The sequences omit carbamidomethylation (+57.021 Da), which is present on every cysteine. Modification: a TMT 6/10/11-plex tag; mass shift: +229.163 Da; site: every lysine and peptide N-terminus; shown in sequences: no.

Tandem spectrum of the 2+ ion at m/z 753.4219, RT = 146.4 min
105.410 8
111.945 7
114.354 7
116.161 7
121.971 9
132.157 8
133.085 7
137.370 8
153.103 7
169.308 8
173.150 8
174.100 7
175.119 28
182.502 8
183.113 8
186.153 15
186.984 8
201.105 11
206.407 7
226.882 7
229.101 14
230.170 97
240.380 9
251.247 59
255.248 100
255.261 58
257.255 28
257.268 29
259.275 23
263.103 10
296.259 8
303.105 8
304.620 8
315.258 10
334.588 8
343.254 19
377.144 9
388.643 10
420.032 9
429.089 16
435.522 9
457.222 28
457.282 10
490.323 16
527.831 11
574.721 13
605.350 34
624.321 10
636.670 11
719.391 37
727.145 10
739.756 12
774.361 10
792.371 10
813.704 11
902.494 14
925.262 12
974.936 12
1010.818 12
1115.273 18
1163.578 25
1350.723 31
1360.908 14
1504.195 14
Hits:
- LFDNITVPMAR 98%
PTMs: only the fixed ones; Intensity explained: 27%; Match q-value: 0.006
Peaks accounted for:
175.12 → y1
230.17 → tag ion
315.26 → a1
343.25 → b1
457.22 → y4-NH3
490.32 → b2
605.35 → b3
719.39 → b4
1163.58 → y10

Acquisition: Sample species: Cyprinodon variegatus. Recorded for this sample: run type: fraction series; material: liver; sex: male; TMT mix: 5 ethinyl estradiol 100 ng/L pools and 5 solvent control (DMSO) pools; time: 7 days exposure. Digested with trypsin. These spectra were measured on LTQ Orbitrap Elite.